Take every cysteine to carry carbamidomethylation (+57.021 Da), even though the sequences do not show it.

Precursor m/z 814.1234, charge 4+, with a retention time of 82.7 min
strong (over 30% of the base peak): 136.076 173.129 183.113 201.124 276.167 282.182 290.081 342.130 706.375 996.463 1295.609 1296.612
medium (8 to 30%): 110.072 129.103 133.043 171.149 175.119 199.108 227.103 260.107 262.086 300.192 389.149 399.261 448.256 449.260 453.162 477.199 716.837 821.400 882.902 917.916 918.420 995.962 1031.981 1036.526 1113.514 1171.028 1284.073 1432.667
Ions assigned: {"y1 +R": 175.119, "y2 +T": 276.167, "y6": 706.375, "y7 +D": 821.400, "y9 +SK": 1036.526, "y12 +GSD": 1295.609, "y13 +H": 1432.667, "y13^2+": 716.837, "y17^2+": 917.916, "y19^2+ +GV": 995.962, "b2 +VT": 201.124, "b3 +V": 300.192, "b4 +V": 399.261, "b2-H2O": 183.113, "b3-H2O": 282.182, "a2": 173.129, "EP-CO internal": 199.108, "EP internal": 227.103, "VC internal": 260.107, "CE-CO internal": 262.086, "CE internal": 290.081, "PED internal": 342.130, "VCE internal": 389.149, "imm(H)": 110.072, "imm(C(cam))": 133.043, "imm(Y)": 136.076, "y17^2+ iso1": 918.420, "y19^2+ iso1": 996.463, "y12 iso1": 1296.612}
Rank 1: VTVVCEPEDYAGVAAEMHGSDSKDTSLETR
Probability: 90%
Modifications: only the fixed ones; Chemical formula: C134H213N37O53S2; Error: +2.9 ppm; Bond coverage: 12 of 29; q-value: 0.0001; Protein match: Bifunctional purine biosynthesis protein ATIC (Atic, Q9CWJ9); Location: 142-171; Species: Mus musculus; Observed mass: 3252.464 Da

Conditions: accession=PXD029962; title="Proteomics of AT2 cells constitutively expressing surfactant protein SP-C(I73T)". Sample species: Mus musculus. The sample: strain: C57BL/6J; material: isolated lung alveolar type 2 cells; genotype: Sftpc I73T knock-in (I73T/CreERT). Digestion was done with trypsin. Spectra from Q Exactive HF, fragmentation method HCD.